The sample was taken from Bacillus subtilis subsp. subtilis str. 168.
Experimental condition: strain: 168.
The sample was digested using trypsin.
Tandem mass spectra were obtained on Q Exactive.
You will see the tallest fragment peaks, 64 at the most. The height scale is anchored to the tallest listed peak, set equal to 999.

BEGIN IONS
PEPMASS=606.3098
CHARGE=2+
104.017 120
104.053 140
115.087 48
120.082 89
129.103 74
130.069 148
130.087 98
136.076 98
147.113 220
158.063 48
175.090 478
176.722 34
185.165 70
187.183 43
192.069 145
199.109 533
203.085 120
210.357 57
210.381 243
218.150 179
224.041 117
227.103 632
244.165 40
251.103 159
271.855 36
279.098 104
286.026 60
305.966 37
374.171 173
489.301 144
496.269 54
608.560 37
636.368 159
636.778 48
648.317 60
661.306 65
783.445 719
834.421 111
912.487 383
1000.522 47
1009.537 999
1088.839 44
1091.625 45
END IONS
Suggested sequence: MAPEFFGTIAK
Posterior probability: 99%
Elemental formula: C57H86N12O15S
Bond coverage: 7 of 10
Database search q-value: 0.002
Fragment ions:
147.113	y(1)
218.150	y(2)
489.301	y(5)
636.368	y(6)
783.445	y(7)
912.487	y(8)
1009.537	y(9)
203.085	b(2)
129.103	y(1)-H2O
130.087	y(1)-NH3
496.269	y(9)-H2O++
175.090	a(2)
199.109	internal-PE-CO
227.103	internal-PE
374.171	internal-PEF
104.053	immonium M
120.082	immonium F